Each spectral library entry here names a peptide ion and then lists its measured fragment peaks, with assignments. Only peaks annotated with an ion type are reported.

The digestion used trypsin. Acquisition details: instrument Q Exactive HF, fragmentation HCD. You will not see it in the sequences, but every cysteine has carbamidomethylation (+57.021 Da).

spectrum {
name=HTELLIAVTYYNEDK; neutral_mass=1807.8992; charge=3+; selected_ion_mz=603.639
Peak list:
productMz:1102.505 | abundance:182 | label:y(9)
productMz:1084.494 | abundance:58 | label:y(9)-H2O
productMz:1031.468 | abundance:211 | label:y(8)
productMz:960.550 | abundance:67 | label:b(9)-H2O
productMz:932.400 | abundance:888 | label:y(7)
productMz:877.512 | abundance:95 | label:b(8)
productMz:831.352 | abundance:677 | label:y(6)
productMz:778.446 | abundance:657 | label:b(7)
productMz:760.435 | abundance:123 | label:b(7)-H2O
productMz:750.450 | abundance:59 | label:a(7)
productMz:707.409 | abundance:675 | label:b(6)
productMz:689.405 | abundance:84 | label:b(6)-H2O
productMz:679.414 | abundance:69 | label:a(6)
productMz:668.288 | abundance:667 | label:y(5)
productMz:594.325 | abundance:999 | label:b(5)
productMz:576.315 | abundance:131 | label:b(5)-H2O
productMz:566.331 | abundance:115 | label:a(5)
productMz:542.750 | abundance:49 | label:y(9)-H2O++
productMz:522.183 | abundance:53 | label:internal-YNED
productMz:505.225 | abundance:242 | label:y(4)
productMz:488.198 | abundance:64 | label:y(4)-NH3
productMz:481.241 | abundance:303 | label:b(4)
productMz:480.779 | abundance:71 | label:b(9)-H2O++
productMz:391.181 | abundance:64 | label:y(3)
productMz:389.726 | abundance:145 | label:b(7)++
productMz:373.172 | abundance:85 | label:y(3)-H2O
productMz:368.156 | abundance:62 | label:b(3)
productMz:354.208 | abundance:160 | label:b(6)++
productMz:272.160 | abundance:52 | label:internal-AVT
productMz:265.118 | abundance:67 | label:internal-TY
productMz:262.140 | abundance:151 | label:y(2)
productMz:254.150 | abundance:87 | label:internal-AVT-H2O
productMz:244.092 | abundance:53 | label:internal-NE
productMz:239.114 | abundance:101 | label:b(2)
productMz:237.123 | abundance:217 | label:internal-TY-CO
productMz:201.123 | abundance:106 | label:internal-VT
productMz:173.129 | abundance:85 | label:internal-VT-CO
productMz:171.113 | abundance:60 | label:internal-AV
}
Reliability: very strong

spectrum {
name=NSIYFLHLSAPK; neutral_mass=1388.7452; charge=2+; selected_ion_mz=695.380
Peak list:
productMz:1188.676 | abundance:166 | label:y(10)
productMz:1128.577 | abundance:111 | label:b(10)-H2O
productMz:1075.593 | abundance:999 | label:y(9)
productMz:988.518 | abundance:49 | label:b(8)
productMz:912.531 | abundance:601 | label:y(8)
productMz:765.461 | abundance:452 | label:y(7)
productMz:686.868 | abundance:79 | label:parent-NH3++
productMz:652.377 | abundance:414 | label:y(6)
productMz:638.360 | abundance:64 | label:y(11)++
productMz:607.291 | abundance:42 | label:b(5)-H2O
productMz:594.843 | abundance:67 | label:y(10)++
productMz:561.281 | abundance:44 | label:internal-YFLH
productMz:538.300 | abundance:127 | label:y(9)++
productMz:515.320 | abundance:175 | label:y(5)
productMz:511.258 | abundance:46 | label:internal-SIYF
productMz:478.231 | abundance:89 | label:b(4)
productMz:456.769 | abundance:51 | label:y(8)++
productMz:409.220 | abundance:65 | label:internal-HLSA
productMz:402.236 | abundance:174 | label:y(4)
productMz:315.203 | abundance:97 | label:y(3)
productMz:315.166 | abundance:646 | label:b(3)
productMz:298.140 | abundance:90 | label:b(3)-NH3
productMz:297.156 | abundance:395 | label:b(3)-H2O
productMz:287.171 | abundance:115 | label:a(3)
productMz:277.154 | abundance:57 | label:internal-IY
productMz:251.150 | abundance:50 | label:internal-LH
productMz:249.159 | abundance:58 | label:internal-IY-CO
productMz:244.165 | abundance:540 | label:y(2)
productMz:226.155 | abundance:85 | label:y(2)-H2O
productMz:202.082 | abundance:620 | label:b(2)
productMz:201.123 | abundance:53 | label:internal-SI
productMz:184.072 | abundance:170 | label:b(2)-H2O
productMz:174.087 | abundance:311 | label:a(2)
productMz:173.129 | abundance:133 | label:internal-SI-CO
}
Reliability: very strong

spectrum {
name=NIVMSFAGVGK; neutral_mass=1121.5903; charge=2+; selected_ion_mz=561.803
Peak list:
productMz:895.471 | abundance:571 | label:y(9)
productMz:877.459 | abundance:17 | label:y(9)-H2O
productMz:796.403 | abundance:330 | label:y(8)
productMz:692.344 | abundance:23 | label:b(6)
productMz:674.334 | abundance:20 | label:b(6)-H2O
productMz:665.362 | abundance:185 | label:y(7)
productMz:664.350 | abundance:14 | label:a(6)
productMz:647.355 | abundance:11 | label:y(7)-H2O
productMz:578.330 | abundance:67 | label:y(6)
productMz:437.186 | abundance:13 | label:internal-MSFA
productMz:431.262 | abundance:70 | label:y(5)
productMz:363.167 | abundance:18 | label:internal-SFAG
productMz:360.224 | abundance:115 | label:y(4)
productMz:327.203 | abundance:157 | label:b(3)
productMz:310.176 | abundance:14 | label:b(3)-NH3
productMz:309.193 | abundance:14 | label:b(3)-H2O
productMz:303.203 | abundance:44 | label:y(3)
productMz:231.116 | abundance:11 | label:internal-VM
productMz:228.134 | abundance:411 | label:b(2)
productMz:204.135 | abundance:69 | label:y(2)
productMz:203.121 | abundance:36 | label:internal-VM-CO
productMz:200.140 | abundance:999 | label:a(2)
productMz:186.124 | abundance:11 | label:y(2)-H2O
}
Reliability: very strong